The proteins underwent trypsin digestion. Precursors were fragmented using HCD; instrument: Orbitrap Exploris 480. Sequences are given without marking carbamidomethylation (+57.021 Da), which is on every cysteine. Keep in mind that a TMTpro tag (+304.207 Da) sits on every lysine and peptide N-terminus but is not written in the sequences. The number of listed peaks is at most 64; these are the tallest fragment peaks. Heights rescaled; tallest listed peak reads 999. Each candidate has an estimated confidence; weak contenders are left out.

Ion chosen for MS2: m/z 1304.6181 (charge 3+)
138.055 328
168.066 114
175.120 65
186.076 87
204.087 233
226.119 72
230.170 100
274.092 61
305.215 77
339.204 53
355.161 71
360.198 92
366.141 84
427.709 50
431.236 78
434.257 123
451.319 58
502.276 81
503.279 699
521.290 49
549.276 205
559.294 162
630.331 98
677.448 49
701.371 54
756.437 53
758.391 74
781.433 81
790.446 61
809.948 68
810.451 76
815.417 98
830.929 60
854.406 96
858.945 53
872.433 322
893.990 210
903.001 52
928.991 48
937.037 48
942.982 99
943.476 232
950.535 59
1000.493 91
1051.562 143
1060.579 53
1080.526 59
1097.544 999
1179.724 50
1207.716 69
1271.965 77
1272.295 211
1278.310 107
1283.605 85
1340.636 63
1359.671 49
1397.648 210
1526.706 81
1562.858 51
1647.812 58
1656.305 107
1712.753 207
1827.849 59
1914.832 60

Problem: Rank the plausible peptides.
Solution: ES[Phospho]PRPLQLPGAEGPAISDGEEGGGEPGAGGGAAGAAGAGR
Assignment confidence: very high
Not ruled out: n/a

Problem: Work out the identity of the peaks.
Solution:
1097.544	y15
503.279	b2-H3PO4
872.433	y12
943.476	y13
1272.295	parent-H3PO4+++ isotope
1397.648	y19
893.990	b15-H3PO4++
1712.753	y22
549.276	y15++
559.294	y7
1051.562	b18-H3PO4++
434.257	b1
1656.305	y38++
942.982	b15++
630.331	y8
815.417	y11
854.406	b4
360.198	y4
1000.493	y14
1283.605	y17
781.433	b12-H3PO4++
502.276	y6
1526.706	y20
431.236	y5
305.215	intact tag
1271.965	parent-H3PO4+++
810.451	b13-H3PO4++ isotope
758.391	y10
226.119	int. PGA
355.161	int. PGAE
1207.716	b8-H3PO4
809.948	b13-H3PO4++
175.120	y1
1340.636	y18
1914.832	y24
1080.526	y15-NH3
950.535	b16-H3PO4++
1647.812	y38-NH3++
701.371	y9
756.437	b4-H3PO4
858.945	b13++
339.204	int. PLQ
427.709	b4++

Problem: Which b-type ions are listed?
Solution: b1, b4, b13 and b15.